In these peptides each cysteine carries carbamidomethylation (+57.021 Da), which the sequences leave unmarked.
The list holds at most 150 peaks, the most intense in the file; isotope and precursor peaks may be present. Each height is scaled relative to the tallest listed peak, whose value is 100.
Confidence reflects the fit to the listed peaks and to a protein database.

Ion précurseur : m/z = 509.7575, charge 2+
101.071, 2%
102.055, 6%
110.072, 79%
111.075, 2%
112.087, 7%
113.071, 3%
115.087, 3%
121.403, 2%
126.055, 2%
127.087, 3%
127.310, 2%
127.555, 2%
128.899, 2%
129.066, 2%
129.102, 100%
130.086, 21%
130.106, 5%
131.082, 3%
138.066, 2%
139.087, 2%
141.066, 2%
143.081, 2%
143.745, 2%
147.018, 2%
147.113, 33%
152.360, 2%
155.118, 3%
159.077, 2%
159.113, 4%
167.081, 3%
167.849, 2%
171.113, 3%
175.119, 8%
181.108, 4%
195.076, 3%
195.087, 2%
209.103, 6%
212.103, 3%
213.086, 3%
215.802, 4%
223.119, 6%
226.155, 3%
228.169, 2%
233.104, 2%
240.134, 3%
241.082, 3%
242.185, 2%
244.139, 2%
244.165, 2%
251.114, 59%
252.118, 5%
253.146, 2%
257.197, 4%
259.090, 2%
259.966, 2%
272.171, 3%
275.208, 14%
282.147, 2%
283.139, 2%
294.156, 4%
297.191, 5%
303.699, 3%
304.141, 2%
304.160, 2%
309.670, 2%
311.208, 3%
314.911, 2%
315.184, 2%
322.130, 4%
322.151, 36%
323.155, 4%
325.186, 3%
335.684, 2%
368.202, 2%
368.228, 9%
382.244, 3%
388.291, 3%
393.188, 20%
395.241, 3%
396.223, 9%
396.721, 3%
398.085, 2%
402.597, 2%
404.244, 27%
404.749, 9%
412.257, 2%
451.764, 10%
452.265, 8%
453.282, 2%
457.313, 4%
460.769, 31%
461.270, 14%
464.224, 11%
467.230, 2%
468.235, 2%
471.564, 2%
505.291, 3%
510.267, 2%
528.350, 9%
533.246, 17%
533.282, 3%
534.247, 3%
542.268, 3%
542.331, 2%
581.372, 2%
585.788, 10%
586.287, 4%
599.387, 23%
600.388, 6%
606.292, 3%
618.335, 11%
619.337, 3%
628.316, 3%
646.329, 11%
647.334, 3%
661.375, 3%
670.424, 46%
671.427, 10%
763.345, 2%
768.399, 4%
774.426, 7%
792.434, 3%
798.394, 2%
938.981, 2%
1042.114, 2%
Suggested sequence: QHT[+79.9663]PSLKK
Confidence in the match: 0.45
Other contenders: QHTPS[+79.9663]LKK - 0.40; QTHPS[+79.9663]LKK - 0.05
Peak identities, taking the likeliest candidate: 147.113 y1 | 275.208 y2 | 388.291 y3 | 129.102 y1-18 | 130.086 y1-17 | 257.197 y2-18 | 457.313 y4-18 | 368.202 y6-18^2+ | 533.246 b5-98 | 646.329 b6-98 | 774.426 b7-98 | 101.071 a1 | 460.769 parent-98^2+ | 110.072 immonium H | 111.075 immonium H M+1 | 130.106 y1-18 M+1 | 461.270 parent-98^2+ M+1 | 534.247 b5-98 M+1 | 647.334 b6-98 M+1

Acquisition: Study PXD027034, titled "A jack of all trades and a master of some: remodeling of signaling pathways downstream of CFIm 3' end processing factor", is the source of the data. The specimen is from Homo sapiens. Experimental condition: material: cultured cells (cell line). Instrument for these spectra: Q Exactive HF.